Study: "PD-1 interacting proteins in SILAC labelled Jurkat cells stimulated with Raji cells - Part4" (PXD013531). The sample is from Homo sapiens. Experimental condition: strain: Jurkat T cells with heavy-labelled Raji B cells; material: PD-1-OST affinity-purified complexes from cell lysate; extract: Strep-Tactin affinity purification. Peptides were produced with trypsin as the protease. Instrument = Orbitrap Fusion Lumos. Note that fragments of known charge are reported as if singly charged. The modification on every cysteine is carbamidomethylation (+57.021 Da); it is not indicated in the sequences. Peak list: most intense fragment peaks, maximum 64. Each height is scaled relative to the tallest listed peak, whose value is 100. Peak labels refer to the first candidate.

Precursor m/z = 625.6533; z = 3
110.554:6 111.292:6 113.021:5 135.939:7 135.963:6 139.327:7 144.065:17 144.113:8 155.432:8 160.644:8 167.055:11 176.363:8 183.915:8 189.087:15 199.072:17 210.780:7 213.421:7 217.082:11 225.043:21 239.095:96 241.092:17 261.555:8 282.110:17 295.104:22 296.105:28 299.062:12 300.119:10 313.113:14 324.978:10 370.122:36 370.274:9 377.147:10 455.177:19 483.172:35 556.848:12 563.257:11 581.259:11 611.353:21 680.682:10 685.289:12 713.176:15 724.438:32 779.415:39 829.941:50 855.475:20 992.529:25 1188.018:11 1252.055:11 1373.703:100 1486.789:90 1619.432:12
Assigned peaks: 611.353 -> y6, 724.438 -> y7, 855.475 -> y8, 992.529 -> y9, 1373.703 -> y12, 1486.789 -> y13, 779.415 -> y14²⁺, 829.941 -> y15²⁺, 217.082 -> b2, 199.072 -> b2-H2O, 300.119 -> b3-H2O, 189.087 -> a2
Best match: DTTALSFFHMLNGAALR(+10.01)
Match confidence: firm, 99%
PTMs: a heavy SILAC label on R17
Elemental formula: C77[13C]6H129N19[15N]4O24S
Share of listed intensity explained: 43%
Bonds covered: 8 of 16
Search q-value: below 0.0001
Protein match: Leucine-rich PPR motif-containing protein, mitochondrial (LRPPRC, P42704)
Position in protein: 783-799
Stretches of unproven order: D1-T2, S6-F8, N12-R17